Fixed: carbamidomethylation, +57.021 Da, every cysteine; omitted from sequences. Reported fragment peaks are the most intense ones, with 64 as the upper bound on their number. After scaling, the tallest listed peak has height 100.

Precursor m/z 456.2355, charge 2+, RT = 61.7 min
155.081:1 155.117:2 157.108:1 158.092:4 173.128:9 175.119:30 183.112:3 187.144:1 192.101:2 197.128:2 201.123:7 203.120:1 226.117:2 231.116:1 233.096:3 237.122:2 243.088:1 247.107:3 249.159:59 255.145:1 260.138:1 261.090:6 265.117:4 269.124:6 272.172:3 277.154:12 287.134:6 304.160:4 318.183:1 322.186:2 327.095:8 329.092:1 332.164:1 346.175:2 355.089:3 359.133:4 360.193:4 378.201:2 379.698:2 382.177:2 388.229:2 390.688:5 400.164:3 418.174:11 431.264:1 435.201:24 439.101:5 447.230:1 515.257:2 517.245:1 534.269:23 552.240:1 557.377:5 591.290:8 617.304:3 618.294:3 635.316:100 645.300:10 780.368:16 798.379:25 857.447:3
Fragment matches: 157.11 is y1-H2O+; 158.09 is y1-NH3+; 173.13 is internal-TV-CO; 175.12 is y1+; 183.11 is internal-TV-H2O; 201.12 is internal-TV; 203.12 is internal-VM-CO; 231.12 is internal-VM; 233.10 is internal-ME-CO; 237.12 is internal-YT-CO; 247.11 is internal-YT-H2O; 249.16 is a2+; 261.09 is internal-ME; 265.12 is internal-YT; 277.15 is b2+; 287.13 is y2-NH3+; 304.16 is y2+; 332.16 is internal-TVM; 360.19 is b3-H2O+; 378.20 is b3+; 390.69 is y6-H2O++; 418.17 is y3-NH3+; 435.20 is y3+; 447.23 is parent-H2O++; 517.25 is y4-NH3+; 534.27 is y4+; 617.30 is y5-H2O+; 618.29 is y5-NH3+; 635.32 is y5+; 780.37 is y6-H2O+; 798.38 is y6+
Assignment: LYTVMER, 99%
Modified residues: none
Formula: C40H66N10O12S
From protein: ATP-dependent protease ATPase subunit HslU (hslU, Q5LLP0)
Protein positions: 387-393
Species: Ruegeria pomeroyi
Neutral mass: 910.456 Da
Residues the ladder does not order: none

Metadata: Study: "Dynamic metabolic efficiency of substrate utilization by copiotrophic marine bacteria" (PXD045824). Organisms in this study: Alteromonas macleodii and Ruegeria pomeroyi DSS-3. Sample conditions: strain: DSS-3; material: cells; medium: acetate. The enzyme used for digestion was trypsin. Instrument of acquisition: Orbitrap Fusion.